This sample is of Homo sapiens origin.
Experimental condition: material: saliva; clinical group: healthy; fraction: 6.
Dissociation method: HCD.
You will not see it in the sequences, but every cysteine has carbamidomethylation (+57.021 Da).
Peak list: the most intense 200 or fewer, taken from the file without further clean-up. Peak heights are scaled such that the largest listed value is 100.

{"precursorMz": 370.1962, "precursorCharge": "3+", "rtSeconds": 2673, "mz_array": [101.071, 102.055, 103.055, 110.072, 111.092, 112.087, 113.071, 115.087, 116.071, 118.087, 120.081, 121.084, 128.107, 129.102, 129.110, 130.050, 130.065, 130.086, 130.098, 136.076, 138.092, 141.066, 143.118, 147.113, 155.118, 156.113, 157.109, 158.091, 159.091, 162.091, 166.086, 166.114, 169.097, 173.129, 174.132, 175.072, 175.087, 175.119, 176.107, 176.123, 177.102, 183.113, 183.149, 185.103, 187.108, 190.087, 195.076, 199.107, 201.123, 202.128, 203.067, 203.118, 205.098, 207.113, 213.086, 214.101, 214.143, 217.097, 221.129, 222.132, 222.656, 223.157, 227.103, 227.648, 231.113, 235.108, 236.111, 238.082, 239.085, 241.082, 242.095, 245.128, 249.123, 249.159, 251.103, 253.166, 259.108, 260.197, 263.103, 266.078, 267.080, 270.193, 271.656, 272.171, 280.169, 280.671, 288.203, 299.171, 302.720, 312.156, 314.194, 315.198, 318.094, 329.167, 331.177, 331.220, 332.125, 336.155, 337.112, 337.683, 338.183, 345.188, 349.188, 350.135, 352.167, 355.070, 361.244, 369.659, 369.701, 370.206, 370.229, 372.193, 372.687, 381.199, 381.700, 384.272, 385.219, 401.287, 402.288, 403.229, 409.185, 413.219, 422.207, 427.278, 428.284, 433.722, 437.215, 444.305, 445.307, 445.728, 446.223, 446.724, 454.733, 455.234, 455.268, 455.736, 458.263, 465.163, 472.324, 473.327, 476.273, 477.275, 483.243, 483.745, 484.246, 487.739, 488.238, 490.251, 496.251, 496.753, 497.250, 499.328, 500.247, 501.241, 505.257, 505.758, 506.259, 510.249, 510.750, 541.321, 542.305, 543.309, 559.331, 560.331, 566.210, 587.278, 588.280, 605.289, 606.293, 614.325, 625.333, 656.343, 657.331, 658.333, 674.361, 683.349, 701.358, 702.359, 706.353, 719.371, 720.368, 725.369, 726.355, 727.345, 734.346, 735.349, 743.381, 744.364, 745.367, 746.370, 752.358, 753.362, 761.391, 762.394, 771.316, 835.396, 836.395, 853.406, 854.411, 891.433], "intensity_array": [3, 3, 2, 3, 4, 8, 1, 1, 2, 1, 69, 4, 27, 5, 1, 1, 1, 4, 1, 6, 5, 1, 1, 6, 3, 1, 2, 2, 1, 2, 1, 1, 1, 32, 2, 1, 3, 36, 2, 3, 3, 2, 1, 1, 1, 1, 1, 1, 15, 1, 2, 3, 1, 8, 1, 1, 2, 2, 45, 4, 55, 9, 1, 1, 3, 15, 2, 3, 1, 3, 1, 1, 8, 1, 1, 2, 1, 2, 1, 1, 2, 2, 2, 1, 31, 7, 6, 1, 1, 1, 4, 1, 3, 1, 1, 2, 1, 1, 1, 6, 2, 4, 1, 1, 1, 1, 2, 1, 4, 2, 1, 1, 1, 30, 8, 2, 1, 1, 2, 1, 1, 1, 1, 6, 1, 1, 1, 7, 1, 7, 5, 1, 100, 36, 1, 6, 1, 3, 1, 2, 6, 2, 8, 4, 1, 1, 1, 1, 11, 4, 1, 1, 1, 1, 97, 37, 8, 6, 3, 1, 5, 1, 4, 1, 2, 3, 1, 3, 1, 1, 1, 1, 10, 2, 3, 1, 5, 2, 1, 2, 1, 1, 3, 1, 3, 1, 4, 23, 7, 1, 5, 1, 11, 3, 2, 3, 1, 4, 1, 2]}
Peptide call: VTFSDDIRR 99%
PTMs: none | Formula: C47H77N15O16 | Precursor error: -0.5 ppm | Bonds covered: 8 of 8 | Precursor neutral mass: 1107.567 Da | Order not shown by the fragments: none
Identified fragments:
ion	m/z
immonium R-NH3	112.087
immonium F	120.081
immonium F 13C	121.084
y1-H2O	157.109
y1-NH3	158.091
y2²⁺	166.114
a2	173.129
a2 13C	174.132
int SD-CO	175.072
y1	175.119
y1 13C	176.123
b2-H2O	183.113
b2	201.123
b2 13C	202.128
int SD	203.067
int FS-CO	207.113
y3-NH3²⁺	214.143
int FS-H2O	217.097
int TF-CO	221.129
int TF-CO 13C	222.132
y3²⁺	222.656
y3²⁺ 13C	223.157
int TF-H2O	231.113
int FS	235.108
int FS 13C	236.111
int TF	249.123
int IR	270.193
y4-NH3²⁺	271.656
y4²⁺	280.169
y4²⁺ 13C	280.671
y2-NH3	314.194
y2-NH3 13C	315.198
int SDD	318.094
y5-NH3²⁺	329.167
y2	331.220
int FSD-H2O	332.125
int TFS	336.155
y5²⁺	337.683
y5²⁺ 13C	338.183
int FSD	350.135
y6-H2O²⁺	372.193
y6-NH3²⁺	372.687
y6²⁺	381.199
y6²⁺ 13C	381.700
int DIR	385.219
y3-NH3	427.278
y3-NH3 13C	428.284
y3	444.305
y3 13C	445.307
y7-H2O²⁺	445.728
y7-NH3²⁺	446.223
y7-NH3²⁺ 13C	446.724
y7²⁺	454.733
y7²⁺ 13C	455.234
y7²⁺ 13C2	455.736
int FSDD	465.163
y8-H2O²⁺	496.251
y8-H2O²⁺ 13C	496.753
y8-H2O²⁺ 13C2	497.250
int DDIR	500.247
y8²⁺	505.257
y8²⁺ 13C	505.758
y8²⁺ 13C2	506.259
y4-H2O	541.321
y4-NH3	542.305
y4-NH3 13C	543.309
y4	559.331
y4 13C	560.331
y5-H2O	656.343
y5-NH3	657.331
y5-NH3 13C	658.333
y5	674.361
y6-H2O	743.381
y6-NH3	744.364
y6-NH3 13C	745.367
y6-NH3 13C2	746.370
y6	761.391
y6 13C	762.394
y7-NH3	891.433